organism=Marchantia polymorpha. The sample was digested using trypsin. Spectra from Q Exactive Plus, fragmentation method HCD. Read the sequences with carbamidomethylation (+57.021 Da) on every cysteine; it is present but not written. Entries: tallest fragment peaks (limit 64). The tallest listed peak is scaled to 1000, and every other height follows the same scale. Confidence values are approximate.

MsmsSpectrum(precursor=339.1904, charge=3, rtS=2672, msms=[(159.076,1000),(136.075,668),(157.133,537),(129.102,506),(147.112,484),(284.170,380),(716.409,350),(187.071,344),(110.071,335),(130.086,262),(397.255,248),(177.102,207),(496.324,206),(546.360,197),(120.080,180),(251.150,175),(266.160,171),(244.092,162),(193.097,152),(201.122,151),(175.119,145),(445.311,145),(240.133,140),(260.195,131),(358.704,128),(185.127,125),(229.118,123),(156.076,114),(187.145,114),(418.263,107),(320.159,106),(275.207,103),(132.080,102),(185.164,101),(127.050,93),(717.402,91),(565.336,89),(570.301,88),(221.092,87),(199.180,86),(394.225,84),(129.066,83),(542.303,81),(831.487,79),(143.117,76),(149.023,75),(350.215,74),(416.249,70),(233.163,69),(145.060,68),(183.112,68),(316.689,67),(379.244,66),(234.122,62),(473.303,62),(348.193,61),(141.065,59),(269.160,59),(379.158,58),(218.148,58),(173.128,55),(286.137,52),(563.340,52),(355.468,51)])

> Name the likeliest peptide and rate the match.
IDAGYVLHK, probability 0.99

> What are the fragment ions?
| m/z | ion |
|---|---|
| 136.075 | imm Y |
| 129.102 | y1-H2O |
| 147.112 | y1 |
| 284.170 | y2 |
| 716.409 | y6 |
| 110.071 | imm H |
| 130.086 | y1-NH3 |
| 397.255 | y3 |
| 496.324 | y4 |
| 266.160 | y2-H2O |
| 244.092 | internal DAG |
| 201.122 | a2 |
| 358.704 | y6++ |
| 229.118 | b2 |
| 320.159 | internal GYV |
| 394.225 | y7++ |
| 350.215 | internal VLH |
| 379.244 | y3-H2O |